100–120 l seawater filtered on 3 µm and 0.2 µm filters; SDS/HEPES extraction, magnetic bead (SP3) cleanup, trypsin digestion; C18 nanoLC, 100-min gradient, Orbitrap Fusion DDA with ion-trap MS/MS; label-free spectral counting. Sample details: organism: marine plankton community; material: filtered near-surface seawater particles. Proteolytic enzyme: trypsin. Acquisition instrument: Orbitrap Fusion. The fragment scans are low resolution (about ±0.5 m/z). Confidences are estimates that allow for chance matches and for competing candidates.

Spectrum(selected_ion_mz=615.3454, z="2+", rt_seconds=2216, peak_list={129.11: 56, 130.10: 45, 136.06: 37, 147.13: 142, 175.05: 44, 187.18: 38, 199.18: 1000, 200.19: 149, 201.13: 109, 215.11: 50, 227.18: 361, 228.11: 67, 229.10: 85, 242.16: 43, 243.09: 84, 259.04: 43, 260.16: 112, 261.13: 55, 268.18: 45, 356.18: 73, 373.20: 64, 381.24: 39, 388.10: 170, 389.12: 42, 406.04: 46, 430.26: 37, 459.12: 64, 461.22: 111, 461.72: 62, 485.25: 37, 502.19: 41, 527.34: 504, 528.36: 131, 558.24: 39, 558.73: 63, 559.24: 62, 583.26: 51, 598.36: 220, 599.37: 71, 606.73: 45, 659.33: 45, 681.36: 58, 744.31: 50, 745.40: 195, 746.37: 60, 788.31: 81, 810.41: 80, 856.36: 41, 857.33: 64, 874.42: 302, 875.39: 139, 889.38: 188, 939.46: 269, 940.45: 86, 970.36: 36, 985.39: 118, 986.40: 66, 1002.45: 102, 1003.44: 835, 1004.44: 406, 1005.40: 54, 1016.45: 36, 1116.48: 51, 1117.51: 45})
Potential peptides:
#1 LIEEM[+15.9949]APGIIK 99%
Chemical formula: C55H96N12O17S | Calculated mass: 1228.6737 Da | Error: +2.1 ppm | Bonds covered: 10 of 10 | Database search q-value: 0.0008 | Neutral mass: 1228.676 Da
Peak annotations: {"129.11": "y1-18", "147.13": "y1", "199.18": "a2", "227.18": "b2", "242.16": "y2-18", "243.09": "y2-17", "260.16": "y2", "430.26": "y4", "485.25": "b4", "502.19": "y9^2", "527.34": "y5", "528.36": "y5 iso1", "558.73": "y10^2", "598.36": "y6", "599.37": "y6 iso1", "745.40": "y7", "746.37": "y7 iso1", "856.36": "y8-18", "857.33": "b8", "874.42": "y8", "875.39": "y8 iso1", "970.36": "b9", "985.39": "y9-18", "1003.44": "y9", "1004.44": "y9 iso1", "1116.48": "y10", "1117.51": "y10 iso1"}